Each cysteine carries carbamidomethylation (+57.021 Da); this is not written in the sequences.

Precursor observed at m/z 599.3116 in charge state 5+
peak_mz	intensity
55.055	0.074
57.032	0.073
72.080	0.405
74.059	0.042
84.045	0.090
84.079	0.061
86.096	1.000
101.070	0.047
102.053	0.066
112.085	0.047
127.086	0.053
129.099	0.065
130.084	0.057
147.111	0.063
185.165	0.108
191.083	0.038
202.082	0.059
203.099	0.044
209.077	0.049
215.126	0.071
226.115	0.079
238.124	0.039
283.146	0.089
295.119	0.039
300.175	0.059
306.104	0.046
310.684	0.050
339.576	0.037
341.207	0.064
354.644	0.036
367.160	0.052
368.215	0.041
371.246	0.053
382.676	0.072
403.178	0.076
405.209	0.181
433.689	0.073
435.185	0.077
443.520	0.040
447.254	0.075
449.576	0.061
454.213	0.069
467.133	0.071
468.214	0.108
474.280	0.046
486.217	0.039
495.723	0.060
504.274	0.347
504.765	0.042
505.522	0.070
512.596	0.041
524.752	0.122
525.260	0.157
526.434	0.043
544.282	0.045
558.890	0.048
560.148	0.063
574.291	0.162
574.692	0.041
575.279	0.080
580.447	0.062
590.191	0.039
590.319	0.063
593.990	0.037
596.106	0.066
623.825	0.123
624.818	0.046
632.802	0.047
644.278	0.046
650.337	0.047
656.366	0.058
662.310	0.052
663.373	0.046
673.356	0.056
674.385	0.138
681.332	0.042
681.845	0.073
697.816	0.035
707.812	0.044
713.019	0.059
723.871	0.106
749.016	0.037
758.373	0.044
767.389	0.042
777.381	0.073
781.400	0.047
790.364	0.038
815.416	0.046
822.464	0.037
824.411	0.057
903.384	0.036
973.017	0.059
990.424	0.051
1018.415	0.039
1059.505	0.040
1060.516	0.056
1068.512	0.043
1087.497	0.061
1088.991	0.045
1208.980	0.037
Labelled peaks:
72.080 → imm(V)
74.059 → imm(T)
84.045 → imm(E-18)
86.096 → imm(L/I)
102.053 → imm(E)
112.085 → imm(R-17)
191.083 → a2
202.082 → internal NS
300.175 → y5-18(2+)
354.644 → b6(2+)
405.209 → y3
468.214 → b9(2+)
504.274 → y4
524.752 → b10(2+)
574.291 → b11(2+)
623.825 → b12(2+)
650.337 → y12-18(2+)
656.366 → y6-18
673.356 → b13(2+)
674.385 → y6
723.871 → y13(2+)
758.373 → y14-18(2+)
767.389 → y14(2+)
815.416 → y15-18(2+)
824.411 → y15(2+)
973.017 → y18(2+)
1059.505 → b20-17(2+)
Likeliest peptide: SMTHHNVGALVVVNSEEDKSIAGIVTER
Confidence in the match: strong
Modifications: none | Molecular formula: C126H210N38O44S | Error: +4.4 ppm | Share of listed intensity explained: 47% | Cleavages seen: 11 of 27 | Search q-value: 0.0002

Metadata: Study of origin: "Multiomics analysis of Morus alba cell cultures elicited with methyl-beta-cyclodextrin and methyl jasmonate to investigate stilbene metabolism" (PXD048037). Material from Morus alba was analysed. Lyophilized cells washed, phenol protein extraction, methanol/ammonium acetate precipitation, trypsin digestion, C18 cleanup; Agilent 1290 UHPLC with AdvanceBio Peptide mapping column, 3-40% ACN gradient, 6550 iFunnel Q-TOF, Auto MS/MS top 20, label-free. Experimental condition: material: suspension culture cells; extract: total protein, phenol extraction, tryptic digest. Proteins were subjected to digestion with trypsin. Mass spectrometer: 6550 iFunnel Q-TOF LC/MS. Fragmentation method: CID.